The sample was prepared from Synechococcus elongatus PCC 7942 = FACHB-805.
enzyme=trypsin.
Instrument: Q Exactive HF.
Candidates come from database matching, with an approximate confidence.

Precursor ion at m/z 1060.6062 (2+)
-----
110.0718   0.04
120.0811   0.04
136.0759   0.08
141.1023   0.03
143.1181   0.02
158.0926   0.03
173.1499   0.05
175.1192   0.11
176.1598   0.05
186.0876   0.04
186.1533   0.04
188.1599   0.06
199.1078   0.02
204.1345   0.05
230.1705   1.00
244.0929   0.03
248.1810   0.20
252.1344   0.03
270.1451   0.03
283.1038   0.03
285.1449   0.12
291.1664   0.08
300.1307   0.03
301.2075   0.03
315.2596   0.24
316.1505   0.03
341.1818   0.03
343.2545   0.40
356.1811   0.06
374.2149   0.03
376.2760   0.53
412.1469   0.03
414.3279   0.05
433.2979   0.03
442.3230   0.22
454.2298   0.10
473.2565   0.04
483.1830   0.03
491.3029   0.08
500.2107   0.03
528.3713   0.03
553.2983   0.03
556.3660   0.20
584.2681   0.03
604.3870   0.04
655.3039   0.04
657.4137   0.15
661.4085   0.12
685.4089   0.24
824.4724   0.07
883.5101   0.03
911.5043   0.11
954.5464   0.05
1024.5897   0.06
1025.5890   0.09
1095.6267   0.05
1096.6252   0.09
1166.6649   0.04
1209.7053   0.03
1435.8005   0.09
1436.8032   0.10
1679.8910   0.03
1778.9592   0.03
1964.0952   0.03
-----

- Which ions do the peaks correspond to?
  y1 +K[+229.1629] (376.2760); y2 +D (491.3029); y3 +L (604.3870); y4 +G (661.4085); y5 +Y (824.4724); y6 +S (911.5043); y7 +L (1024.5897); y8 +A (1095.6267); y9 +A (1166.6649); y12 +PTA (1435.8005); b1 +[+229.1629]-I (343.2545); b2 +V (442.3230); b3 +N (556.3660); b4 +E (685.4089); b6 +PT (883.5101); b7 +A (954.5464); b8 +A (1025.5890); b9 +A (1096.6252); b10 +L (1209.7053); a1 (315.2596); a2 (414.3279); a3 (528.3713); a4 (657.4137); int. PT (199.1078); int. NE (244.0929); int. PTA-H2O (252.1344); int. PTA (270.1451); int. PTAA (341.1818); imm(Y) (136.0759); cleaved tag (230.1705); y12 13C (1436.8032)

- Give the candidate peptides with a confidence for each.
  [+229.1629]-IVNEPTAAALSYGLDK[+229.1629] (99%)